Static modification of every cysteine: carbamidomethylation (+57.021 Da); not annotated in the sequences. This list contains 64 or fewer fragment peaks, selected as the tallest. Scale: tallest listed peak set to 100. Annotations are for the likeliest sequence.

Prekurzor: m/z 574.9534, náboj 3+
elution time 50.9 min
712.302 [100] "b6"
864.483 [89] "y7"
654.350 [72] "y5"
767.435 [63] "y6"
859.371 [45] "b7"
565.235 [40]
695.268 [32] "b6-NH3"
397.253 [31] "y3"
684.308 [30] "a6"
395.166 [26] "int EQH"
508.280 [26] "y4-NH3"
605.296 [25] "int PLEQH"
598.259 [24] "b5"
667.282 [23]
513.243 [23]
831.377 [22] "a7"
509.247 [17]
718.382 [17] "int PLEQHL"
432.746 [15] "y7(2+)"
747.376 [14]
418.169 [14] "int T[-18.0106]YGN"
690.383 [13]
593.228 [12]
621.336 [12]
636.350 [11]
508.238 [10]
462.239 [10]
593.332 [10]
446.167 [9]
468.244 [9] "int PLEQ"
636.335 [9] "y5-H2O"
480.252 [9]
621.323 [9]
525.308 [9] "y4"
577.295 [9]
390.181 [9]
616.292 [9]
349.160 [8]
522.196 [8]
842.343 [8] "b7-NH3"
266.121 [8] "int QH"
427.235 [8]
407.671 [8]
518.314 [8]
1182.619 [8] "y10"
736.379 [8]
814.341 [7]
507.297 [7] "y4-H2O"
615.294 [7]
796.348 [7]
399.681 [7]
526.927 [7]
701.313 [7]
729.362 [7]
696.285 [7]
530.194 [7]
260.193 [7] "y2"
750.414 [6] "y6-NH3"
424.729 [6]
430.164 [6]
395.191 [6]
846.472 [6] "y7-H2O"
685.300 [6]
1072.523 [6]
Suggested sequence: FFT[-18.0106]YGNFPLEQHLK
Posterior probability: 0.85
Lower-ranked matches: none of these (prob. 0.15)
PTMs: dehydration on T3
Chemical formula: C85H115N19O20
Error: -10.6 ppm
Explained intensity: 64%
Cleavages seen: 9 of 13
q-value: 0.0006
Precursor neutral mass: 1721.838 Da
Order not fixed by the main ion series: F1-Y4, L13-K14

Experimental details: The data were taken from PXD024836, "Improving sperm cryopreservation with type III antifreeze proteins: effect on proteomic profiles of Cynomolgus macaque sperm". Experimental condition: organism: Macaca fascicularis; material: sperm. Digestion enzyme: trypsin. Spectrometer: timsTOF Pro.